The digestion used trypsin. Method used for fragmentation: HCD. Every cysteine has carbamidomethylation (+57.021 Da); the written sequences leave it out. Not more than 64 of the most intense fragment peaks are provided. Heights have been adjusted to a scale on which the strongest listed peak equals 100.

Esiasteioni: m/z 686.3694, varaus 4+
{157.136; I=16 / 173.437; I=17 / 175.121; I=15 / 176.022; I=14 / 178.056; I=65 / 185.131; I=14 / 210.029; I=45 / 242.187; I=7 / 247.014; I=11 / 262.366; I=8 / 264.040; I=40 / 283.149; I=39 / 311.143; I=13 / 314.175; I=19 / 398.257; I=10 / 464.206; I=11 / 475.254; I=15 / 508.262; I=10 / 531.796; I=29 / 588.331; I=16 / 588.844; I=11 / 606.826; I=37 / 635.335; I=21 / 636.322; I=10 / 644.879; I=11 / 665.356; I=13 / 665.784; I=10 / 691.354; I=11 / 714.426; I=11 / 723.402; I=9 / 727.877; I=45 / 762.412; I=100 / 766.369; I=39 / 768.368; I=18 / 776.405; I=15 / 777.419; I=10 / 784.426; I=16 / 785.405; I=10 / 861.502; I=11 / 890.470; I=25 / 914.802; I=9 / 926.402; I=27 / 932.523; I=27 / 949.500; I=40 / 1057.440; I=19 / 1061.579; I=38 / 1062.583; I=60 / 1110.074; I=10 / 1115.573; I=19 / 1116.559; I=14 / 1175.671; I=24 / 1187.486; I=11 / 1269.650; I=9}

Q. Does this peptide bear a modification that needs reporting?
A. None.

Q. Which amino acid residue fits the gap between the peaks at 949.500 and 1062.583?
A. A residue mass of 113.084, that of leucine or isoleucine (L/I), matches the observed gap of 113.083.

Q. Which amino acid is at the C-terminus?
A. Arginine, i.e. R.

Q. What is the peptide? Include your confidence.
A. GALRPGNGPEILLGQGPPQQPPQQHR (0.99)

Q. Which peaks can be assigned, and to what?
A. 157.136 is int(AL-CO); 175.121 is y1; 185.131 is int(AL); 398.257 is b4; 475.254 is b10++; 531.796 is b11++; 606.826 is y10++; 635.335 is y11++; 644.879 is b13++; 665.356 is y5; 723.402 is b8; 727.877 is y13++; 762.412 is y6; 784.426 is y14++; 890.470 is y7; 949.500 is b10; 1062.583 is b11; 1175.671 is b12

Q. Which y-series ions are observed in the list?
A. y1, y5, y6, y7, y10, y11, y13 and y14.

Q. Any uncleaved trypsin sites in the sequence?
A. No missed cleavages.

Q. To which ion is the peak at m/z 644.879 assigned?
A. The identity of the m/z 644.879 peak is b13++: the first 13 residues (GALRPGNGPEILL), charge 2+.

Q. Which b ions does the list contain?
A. b4, b8, b10, b11, b12 and b13.